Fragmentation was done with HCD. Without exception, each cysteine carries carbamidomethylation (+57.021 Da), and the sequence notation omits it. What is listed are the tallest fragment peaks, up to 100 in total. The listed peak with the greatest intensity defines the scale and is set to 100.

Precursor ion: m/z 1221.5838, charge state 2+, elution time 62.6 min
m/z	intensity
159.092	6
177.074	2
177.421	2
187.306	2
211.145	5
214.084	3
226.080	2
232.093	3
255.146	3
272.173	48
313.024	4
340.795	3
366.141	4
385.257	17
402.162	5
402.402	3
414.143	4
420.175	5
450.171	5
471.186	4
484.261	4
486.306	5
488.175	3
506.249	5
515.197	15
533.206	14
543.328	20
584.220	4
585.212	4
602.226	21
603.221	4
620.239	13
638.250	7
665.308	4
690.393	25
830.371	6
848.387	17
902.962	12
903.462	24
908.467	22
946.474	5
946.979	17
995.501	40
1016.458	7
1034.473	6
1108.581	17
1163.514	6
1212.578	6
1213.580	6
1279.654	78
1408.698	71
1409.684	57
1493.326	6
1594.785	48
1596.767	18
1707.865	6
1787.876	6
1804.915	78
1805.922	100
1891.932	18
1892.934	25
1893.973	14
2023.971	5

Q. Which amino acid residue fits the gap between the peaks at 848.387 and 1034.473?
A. The gap equals 186.086 and corresponds to tryptophan (W), which has a residue mass of 186.079.

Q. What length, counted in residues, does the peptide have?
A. Residue count: 23.

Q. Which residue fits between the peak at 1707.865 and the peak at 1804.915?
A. That is a gap of 97.050, so it matches proline (P) (residue mass 97.053).

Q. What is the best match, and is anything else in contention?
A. TSSGSMSPLWEGNLSSMFGTLPR (confident)

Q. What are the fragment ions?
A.
159.092  imm W
211.145  internal PL
214.084  internal SSG-H2O
232.093  internal SSG
255.146  y2-NH3+
272.173  y2+
385.257  y3+
402.162  b5-H2O+
420.175  b5+
484.261  internal SPLW
486.306  y4+
533.206  b6-H2O+
543.328  y5+
620.239  b7-H2O+
638.250  b7+
690.393  y6+
830.371  b9-H2O+
848.387  b9+
902.962  y16++
903.462  y16++ isotope
908.467  y8+
946.474  y17++
995.501  y9+
1016.458  b10-H2O+
1034.473  b10+
1108.581  y10+
1163.514  b11+
1212.578  precursor-H2O++
1279.654  y12+
1408.698  y13+
1594.785  y14+
1707.865  y15+
1787.876  y16-NH3+
1804.915  y16+
1805.922  y16+ isotope
1891.932  y17+
1892.934  y17+ isotope

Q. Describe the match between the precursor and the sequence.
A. The calculated m/z is 1221.5750, so the error is +7.2 ppm.

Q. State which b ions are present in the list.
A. b5, b7, b9, b10 and b11.

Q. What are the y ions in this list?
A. y2, y3, y4, y5, y6, y8, y9, y10, y12, y13, y14, y15, y16 and y17.